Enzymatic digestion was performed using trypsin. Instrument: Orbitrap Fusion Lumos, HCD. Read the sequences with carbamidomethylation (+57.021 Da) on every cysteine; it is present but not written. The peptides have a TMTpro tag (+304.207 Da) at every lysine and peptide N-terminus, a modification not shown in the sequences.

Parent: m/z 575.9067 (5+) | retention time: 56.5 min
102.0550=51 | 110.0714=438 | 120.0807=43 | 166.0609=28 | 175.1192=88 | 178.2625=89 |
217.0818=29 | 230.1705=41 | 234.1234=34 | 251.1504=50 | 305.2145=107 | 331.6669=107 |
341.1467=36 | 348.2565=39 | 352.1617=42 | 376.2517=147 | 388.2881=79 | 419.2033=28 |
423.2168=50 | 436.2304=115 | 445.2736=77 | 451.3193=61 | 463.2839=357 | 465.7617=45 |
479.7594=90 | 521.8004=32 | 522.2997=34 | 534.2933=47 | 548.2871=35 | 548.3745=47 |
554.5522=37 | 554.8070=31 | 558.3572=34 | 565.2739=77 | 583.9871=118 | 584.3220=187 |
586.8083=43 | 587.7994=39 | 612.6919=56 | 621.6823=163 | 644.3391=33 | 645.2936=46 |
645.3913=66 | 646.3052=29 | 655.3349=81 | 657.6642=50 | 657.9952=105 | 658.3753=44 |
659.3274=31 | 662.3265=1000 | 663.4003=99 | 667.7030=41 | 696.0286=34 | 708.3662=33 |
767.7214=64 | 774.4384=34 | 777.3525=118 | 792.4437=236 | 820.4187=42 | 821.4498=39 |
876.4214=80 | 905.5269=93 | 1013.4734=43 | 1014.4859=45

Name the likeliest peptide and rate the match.
ASLSELHCDKLHVDPENFR - 99%

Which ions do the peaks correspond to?
662.3265 y5+
110.0714 H immonium
463.2839 b2+
792.4437 b5+
584.3220 b10+++ iso1
621.6823 b11+++
376.2517 b1+
583.9871 b10+++
777.3525 y6+
436.2304 y3+
331.6669 y5++
305.2145 intact tag
657.9952 y13+++ iso1
663.4003 b4+
905.5269 b6+
175.1192 y1+
876.4214 y7+
445.2736 b2-H2O+
565.2739 y4+
645.3913 b4-H2O+
102.0550 E immonium
657.6642 y13+++
251.1504 internal LH
548.3745 a3+
645.2936 y5-NH3+
1014.4859 y8+ iso1
120.0807 F immonium
1013.4734 y8+
352.1617 internal HVD
821.4498 internal CDKL
348.2565 a1+
341.1467 internal PEN
774.4384 b5-H2O+
558.3572 b3-H2O+
522.2997 b7++ iso1
708.3662 internal CDK
521.8004 b7++
659.3274 b9++
217.0818 internal SE
419.2033 y3-NH3+

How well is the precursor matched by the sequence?
The calculated m/z equals 575.9061; accordingly, the error equals +1.0 ppm.

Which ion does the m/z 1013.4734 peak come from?
m/z 1013.4734 corresponds to y8+, i.e. the last 8 residues (HVDPENFR), charge 1+.

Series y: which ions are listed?
y1, y3, y4, y5, y6, y7, y8 and y13.